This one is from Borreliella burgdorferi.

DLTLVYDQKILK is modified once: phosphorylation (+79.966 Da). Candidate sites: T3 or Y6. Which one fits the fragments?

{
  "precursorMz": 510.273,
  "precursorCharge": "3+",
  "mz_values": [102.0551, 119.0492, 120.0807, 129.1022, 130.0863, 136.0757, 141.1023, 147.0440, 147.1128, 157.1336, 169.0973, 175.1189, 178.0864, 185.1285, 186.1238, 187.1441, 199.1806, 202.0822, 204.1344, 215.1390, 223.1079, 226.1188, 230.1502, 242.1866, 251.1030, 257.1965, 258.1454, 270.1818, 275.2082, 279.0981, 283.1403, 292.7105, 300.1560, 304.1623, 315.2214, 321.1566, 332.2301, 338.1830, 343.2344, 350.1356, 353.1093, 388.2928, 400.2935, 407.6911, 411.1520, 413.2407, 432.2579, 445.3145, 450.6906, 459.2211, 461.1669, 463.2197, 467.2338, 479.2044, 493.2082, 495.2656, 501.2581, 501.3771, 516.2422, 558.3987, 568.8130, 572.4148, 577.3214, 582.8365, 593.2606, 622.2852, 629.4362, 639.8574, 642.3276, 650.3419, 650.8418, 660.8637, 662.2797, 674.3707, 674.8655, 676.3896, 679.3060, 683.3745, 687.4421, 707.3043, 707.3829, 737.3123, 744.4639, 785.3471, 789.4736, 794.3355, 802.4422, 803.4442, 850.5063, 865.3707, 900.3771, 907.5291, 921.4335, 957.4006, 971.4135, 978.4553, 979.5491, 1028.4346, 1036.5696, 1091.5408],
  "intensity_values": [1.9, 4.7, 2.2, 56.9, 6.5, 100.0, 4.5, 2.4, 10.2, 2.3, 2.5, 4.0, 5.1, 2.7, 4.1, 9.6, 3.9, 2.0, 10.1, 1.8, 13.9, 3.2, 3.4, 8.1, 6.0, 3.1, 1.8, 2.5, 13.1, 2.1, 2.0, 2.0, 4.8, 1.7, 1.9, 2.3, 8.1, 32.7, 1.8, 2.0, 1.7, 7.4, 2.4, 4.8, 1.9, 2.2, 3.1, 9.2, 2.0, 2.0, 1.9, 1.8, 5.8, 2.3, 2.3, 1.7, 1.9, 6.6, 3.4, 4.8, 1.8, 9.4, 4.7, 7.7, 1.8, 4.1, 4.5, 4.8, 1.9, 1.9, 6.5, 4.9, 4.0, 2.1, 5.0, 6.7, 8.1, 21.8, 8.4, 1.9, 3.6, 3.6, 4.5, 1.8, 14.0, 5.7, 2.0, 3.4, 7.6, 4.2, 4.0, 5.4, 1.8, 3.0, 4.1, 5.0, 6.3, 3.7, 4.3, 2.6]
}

Modification at T3 explains b5 at 622.2852 and y7 at 907.5291; modification at Y6 does not. Site = T3; peptide = DLT(+79.97)LVYDQKILK.

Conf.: high
Explained peaks: 136.08 [imm Y] | 129.10 [y1-H2O] | 147.11 [y1] | 187.14 [y3++] | 242.19 [y2-H2O] | 501.38 [y4] | 130.09 [y1-NH3] | 907.53 [y7] | 744.46 [y6] | 629.44 [y5] | 622.29 [b5] | 900.38 [b7] | 1028.43 [b8] | 315.22 [y5++] | 785.35 [b6]